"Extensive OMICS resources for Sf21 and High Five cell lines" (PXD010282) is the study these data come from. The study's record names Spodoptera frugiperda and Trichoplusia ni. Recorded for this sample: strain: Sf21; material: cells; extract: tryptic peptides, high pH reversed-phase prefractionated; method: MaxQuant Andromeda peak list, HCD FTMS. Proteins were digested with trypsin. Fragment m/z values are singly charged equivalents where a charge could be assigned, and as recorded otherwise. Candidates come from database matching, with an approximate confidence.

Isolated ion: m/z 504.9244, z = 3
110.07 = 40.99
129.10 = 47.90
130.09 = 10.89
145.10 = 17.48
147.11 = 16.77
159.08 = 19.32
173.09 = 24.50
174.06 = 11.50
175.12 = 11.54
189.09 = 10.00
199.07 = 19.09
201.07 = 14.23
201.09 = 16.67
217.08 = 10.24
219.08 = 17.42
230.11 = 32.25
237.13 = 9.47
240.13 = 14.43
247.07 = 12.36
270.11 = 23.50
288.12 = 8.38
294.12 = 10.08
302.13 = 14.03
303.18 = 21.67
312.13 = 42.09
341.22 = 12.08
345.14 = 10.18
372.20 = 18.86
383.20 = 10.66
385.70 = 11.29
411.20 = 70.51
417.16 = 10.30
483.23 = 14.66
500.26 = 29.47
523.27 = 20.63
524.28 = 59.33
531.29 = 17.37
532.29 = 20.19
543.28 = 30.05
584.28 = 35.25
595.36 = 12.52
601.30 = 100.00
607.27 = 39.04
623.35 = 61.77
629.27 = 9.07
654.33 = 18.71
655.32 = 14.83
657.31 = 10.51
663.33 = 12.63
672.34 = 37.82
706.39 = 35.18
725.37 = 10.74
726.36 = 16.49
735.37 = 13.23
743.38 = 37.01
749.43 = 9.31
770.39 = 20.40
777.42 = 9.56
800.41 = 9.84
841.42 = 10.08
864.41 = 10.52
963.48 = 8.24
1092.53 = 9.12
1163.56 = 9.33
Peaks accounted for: 230.11 [y2]; 500.26 [y4]; 601.30 [y5]; 672.34 [y6]; 743.38 [y7]; 312.13 [b3]; 411.20 [b4]; 524.28 [b5]; 623.35 [b6]; 770.39 [b7]; 385.70 [b7^2]; 841.42 [b8]; 483.23 [y4-NH3]; 584.28 [y5-NH3]; 654.33 [y6-H2O]; 655.32 [y6-NH3]; 725.37 [y7-H2O]; 726.36 [y7-NH3]; 543.28 [y10-NH3^2]; 294.12 [b3-H2O]; 303.18 [b6-H2O^2]; 706.39 [b7-CH4SO]; 777.42 [b8-CH4SO]; 383.20 [a4]; 595.36 [a6]; 145.10 [internal-AT-CO]; 173.09 [internal-AT]; 219.08 [internal-M(+15.99)A]; 237.13 [internal-HV]; 372.20 [internal-TNR]; 110.07 [imm. H]
Best candidate: SSHVIVM(+15.99)AATNRPN
ID confidence: confident
Modified residues: oxidation on M7; Chemical formula: C62H105N21O21S; Error: -0.1 ppm; Neutral mass: 1511.751 Da; Cleavage: one end was not made by the enzyme; Residues the ladder does not order: S1-H3, N11-R12, P13-N14